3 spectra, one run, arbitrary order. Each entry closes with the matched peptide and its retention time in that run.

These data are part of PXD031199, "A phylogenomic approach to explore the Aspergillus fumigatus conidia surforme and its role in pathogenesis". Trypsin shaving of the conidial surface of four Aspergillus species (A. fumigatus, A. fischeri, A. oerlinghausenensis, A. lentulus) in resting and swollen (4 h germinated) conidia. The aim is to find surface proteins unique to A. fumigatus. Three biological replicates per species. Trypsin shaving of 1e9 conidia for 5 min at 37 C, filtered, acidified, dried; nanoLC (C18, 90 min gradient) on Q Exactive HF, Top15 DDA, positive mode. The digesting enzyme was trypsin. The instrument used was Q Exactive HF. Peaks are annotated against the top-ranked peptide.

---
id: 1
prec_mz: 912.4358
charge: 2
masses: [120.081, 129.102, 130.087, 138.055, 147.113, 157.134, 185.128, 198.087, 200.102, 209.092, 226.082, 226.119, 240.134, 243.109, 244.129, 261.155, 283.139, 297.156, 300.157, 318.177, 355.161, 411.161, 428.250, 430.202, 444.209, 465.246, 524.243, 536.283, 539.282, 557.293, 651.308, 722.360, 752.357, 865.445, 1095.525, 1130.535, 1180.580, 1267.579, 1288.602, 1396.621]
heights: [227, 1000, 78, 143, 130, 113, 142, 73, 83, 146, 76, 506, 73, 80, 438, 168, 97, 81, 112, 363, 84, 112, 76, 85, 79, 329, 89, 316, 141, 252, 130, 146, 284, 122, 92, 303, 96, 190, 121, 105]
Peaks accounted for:
immonium F: 120.08
y1-H2O: 129.10
y1-NH3: 130.09
y1: 147.11
a2: 157.13
b2: 185.13
y2-NH3: 244.13
y2: 261.16
b3: 300.16
y3: 318.18
b4: 428.25
int. ADKE: 444.21
y4: 465.25
y5: 536.28
b5-H2O: 539.28
b5: 557.29
y6: 651.31
y7: 752.36
y8: 865.45
y10: 1095.53
y12: 1267.58
b12: 1288.60
y13: 1396.62
Candidates, best first:
1) LADKEGDTEITDAFGNK (confident)
tR = 43.4 min

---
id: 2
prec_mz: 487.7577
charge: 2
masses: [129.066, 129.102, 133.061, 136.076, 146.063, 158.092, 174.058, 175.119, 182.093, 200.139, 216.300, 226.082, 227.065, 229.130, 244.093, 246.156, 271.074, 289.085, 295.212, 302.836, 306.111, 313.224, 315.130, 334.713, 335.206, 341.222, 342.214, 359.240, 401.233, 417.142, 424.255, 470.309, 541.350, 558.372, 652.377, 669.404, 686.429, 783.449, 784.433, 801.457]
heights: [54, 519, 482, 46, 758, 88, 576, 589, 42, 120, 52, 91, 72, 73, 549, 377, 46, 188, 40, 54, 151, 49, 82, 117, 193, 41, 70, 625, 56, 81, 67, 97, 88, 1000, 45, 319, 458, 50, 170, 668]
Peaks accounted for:
a1: 146.06
y1-NH3: 158.09
b1: 174.06
y1: 175.12
int. AK: 200.14
y2-NH3: 229.13
int. DQ: 244.09
y2: 246.16
b2-H2O: 271.07
b2: 289.09
int. AKL: 313.22
int. DQA: 315.13
y6-NH3 2+: 335.21
y3-NH3: 342.21
y3: 359.24
y7 2+: 401.23
b3: 417.14
y4-NH3: 470.31
y5-NH3: 541.35
y5: 558.37
y6-NH3: 669.40
y6: 686.43
y7-H2O: 783.45
y7-NH3: 784.43
y7: 801.46
Candidates, best first:
1) (ac)-MDQAKLAR (confident)
tR = 32.6 min

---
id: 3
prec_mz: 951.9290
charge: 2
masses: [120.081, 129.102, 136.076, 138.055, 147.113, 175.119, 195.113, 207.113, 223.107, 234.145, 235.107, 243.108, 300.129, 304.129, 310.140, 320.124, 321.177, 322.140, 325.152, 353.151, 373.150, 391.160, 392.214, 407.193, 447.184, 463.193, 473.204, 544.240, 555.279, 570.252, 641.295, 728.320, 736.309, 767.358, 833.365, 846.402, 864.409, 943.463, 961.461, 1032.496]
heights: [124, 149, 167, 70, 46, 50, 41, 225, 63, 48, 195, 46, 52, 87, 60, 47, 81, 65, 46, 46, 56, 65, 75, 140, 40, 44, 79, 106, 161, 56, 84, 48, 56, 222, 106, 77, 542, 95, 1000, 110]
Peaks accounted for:
immonium F: 120.08
y1-H2O: 129.10
immonium Y: 136.08
y1: 147.11
int. PP: 195.11
a2: 207.11
y2: 234.15
b2: 235.11
int. NQ: 243.11
int. GNQ: 300.13
b3-H2O: 304.13
int. PPD: 310.14
y3: 321.18
b3: 322.14
b4-H2O: 391.16
y4: 392.21
int. PPPD: 407.19
int. PDYA: 447.18
int. YGNQ: 463.19
int. PPDY: 473.20
int. PPDYA: 544.24
y5: 555.28
int. PPPDY: 570.25
int. PPPDYA: 641.30
y7: 767.36
y8-H2O: 846.40
y8: 864.41
y9: 961.46
y10: 1032.50
Candidates, best first:
1) SFSSYGNQAPPPDYASSK (confident)
tR = 39.5 min